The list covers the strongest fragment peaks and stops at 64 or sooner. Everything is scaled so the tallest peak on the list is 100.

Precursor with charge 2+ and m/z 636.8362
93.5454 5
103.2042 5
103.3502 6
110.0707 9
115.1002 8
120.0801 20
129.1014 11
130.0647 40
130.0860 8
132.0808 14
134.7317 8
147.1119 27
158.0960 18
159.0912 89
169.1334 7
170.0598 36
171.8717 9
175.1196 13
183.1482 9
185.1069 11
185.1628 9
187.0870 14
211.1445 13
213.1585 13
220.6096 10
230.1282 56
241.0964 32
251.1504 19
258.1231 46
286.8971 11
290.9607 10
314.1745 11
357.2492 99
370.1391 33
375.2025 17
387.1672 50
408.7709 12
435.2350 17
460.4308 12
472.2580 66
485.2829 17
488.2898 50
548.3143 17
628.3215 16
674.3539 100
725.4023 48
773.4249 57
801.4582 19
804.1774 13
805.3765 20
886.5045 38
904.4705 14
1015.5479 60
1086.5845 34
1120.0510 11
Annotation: 147.1119 (y1 +K), 357.2492 (y3 +PL), 488.2898 (y4 +M), 674.3539 (y6 +GE), 773.4249 (y7 +V), 886.5045 (y8 +L), 1015.5479 (y9 +E), 1086.5845 (y10 +A), 258.1231 (b2 +WA), 387.1672 (b3 +E), 129.1014 (y1-H2O), 130.0860 (y1-NH3), 230.1282 (a2), 628.3215 (precursor-NH3++), 183.1482 (internal PL-CO), 185.1628 (internal LV-CO), 211.1445 (internal PL), 213.1585 (internal LV), 159.0912 (Imm-W)
Putative IDs:
- WAELVGEMPLK - 0.85
PTMs: none
Calculated mass: 1271.6584 Da
Error: -0.4 ppm
Cleavages seen: 8 of 10
Observed mass: 1271.658 Da
Order taken from the database: G6-E7, P9-L10

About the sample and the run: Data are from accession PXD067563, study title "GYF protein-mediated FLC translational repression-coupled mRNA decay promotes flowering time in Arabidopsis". Species sampled: Arabidopsis thaliana. Recorded for this sample: material: seedlings; time: 1 week old; genotype: gyf-1 complemented with pGYF1-GYF1-GFP; treatment: GFP-Trap pull-down; extract: GFP-Trap immunoprecipitate, on-bead digest. Digestion protease: trypsin. Acquisition: HCD on Orbitrap Eclipse.